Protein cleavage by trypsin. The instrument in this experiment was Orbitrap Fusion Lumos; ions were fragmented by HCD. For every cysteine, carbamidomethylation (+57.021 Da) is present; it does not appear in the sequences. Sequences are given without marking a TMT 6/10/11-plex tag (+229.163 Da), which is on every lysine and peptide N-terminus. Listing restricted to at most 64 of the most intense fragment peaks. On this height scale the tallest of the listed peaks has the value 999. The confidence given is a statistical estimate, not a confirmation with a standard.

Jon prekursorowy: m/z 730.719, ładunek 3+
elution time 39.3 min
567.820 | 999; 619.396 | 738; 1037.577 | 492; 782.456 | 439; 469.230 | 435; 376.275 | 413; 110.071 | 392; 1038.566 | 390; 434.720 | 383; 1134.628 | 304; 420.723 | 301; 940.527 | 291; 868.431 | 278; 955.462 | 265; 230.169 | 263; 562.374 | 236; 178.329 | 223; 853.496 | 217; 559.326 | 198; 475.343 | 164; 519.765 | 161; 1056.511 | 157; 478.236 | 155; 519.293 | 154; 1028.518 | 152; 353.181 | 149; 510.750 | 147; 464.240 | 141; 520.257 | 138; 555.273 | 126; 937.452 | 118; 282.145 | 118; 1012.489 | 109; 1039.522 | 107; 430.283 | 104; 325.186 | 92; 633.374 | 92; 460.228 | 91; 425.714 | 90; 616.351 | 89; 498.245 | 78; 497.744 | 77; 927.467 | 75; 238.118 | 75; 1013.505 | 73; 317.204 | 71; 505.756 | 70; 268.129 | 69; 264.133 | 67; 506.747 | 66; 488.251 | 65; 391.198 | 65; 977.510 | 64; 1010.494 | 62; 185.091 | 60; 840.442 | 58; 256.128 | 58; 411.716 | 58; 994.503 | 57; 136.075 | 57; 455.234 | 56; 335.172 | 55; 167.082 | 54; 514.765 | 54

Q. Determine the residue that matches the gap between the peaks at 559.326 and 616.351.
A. Peak-to-peak difference 57.025; matches glycine (G), residue mass 57.021.

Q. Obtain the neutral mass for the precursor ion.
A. The neutral mass is 2189.135 Da, from (m/z − 1.00728) × 3.

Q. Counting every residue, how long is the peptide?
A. Its length is 17 residues.

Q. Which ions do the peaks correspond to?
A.
imm H: 110.07
imm Y: 136.08
internal PS-H2O: 167.08
internal PS: 185.09
whole tag: 230.17
internal PSA-H2O: 238.12
internal PSA: 256.13
internal PPS-H2O: 264.13
internal PPS: 282.15
b1+: 317.20
internal PPSA: 353.18
y1+: 376.28
b6-H2O++: 425.71
b2+: 430.28
b6++: 434.72
b7-H2O++: 469.23
y2+: 475.34
b7++: 478.24
y8++: 519.29
b3+: 559.33
y3+: 562.37
y9++: 567.82
b4+: 616.35
y4+: 619.40
y5+: 782.46
a6+: 840.44
y6+: 853.50
b6+: 868.43
a7+: 927.47
b7-H2O+: 937.45
y7+: 940.53
b7+: 955.46
a8+: 1028.52
y8+: 1037.58
b8+: 1056.51
y9+: 1134.63

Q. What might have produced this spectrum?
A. SLEGDHSTPPSAYGSVK (very strong, 99%)

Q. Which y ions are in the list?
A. y1, y2, y3, y4, y5, y6, y7, y8 and y9.

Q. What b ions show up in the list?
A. b1, b2, b3, b4, b6, b7 and b8.

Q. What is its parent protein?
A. Annexin A2 (ANXA2, P07355), residues 12 to 28 (other genes whose proteins hold it: 1).

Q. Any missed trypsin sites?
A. Count: 0.